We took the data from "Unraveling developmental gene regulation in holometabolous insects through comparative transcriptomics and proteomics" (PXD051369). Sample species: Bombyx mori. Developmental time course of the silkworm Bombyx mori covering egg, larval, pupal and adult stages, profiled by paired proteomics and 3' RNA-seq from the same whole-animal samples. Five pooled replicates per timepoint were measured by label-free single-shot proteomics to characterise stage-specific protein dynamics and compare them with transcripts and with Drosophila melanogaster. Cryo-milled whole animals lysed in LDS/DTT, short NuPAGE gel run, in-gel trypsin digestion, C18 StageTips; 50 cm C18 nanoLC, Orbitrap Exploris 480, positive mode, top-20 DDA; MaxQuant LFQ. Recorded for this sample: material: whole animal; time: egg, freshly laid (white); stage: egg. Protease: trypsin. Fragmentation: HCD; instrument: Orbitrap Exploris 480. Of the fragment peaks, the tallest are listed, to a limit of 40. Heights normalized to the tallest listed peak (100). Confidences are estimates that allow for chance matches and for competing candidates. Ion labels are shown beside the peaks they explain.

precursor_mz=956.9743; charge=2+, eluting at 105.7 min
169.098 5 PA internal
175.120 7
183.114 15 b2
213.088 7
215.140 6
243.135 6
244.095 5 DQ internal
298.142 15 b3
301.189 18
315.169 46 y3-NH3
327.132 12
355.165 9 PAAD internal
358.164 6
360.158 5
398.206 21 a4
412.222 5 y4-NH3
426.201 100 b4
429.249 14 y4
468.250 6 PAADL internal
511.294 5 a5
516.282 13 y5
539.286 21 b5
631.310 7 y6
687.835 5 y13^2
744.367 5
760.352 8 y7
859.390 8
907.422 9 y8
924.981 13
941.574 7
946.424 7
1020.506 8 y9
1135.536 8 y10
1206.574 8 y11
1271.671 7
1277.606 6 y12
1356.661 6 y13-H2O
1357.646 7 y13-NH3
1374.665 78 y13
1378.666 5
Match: [+26.0157]-VGDQLPAADLFEDSPANK
Estimated probability: 0.85
Modifications: an acetaldehyde adduct on the N-terminus | Theoretical neutral mass: 1911.9214 Da | Error: +6.6 ppm | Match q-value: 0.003 | Source protein: Peroxiredoxin-5 (732921, Q1HQ45) | Organism: Bombyx mori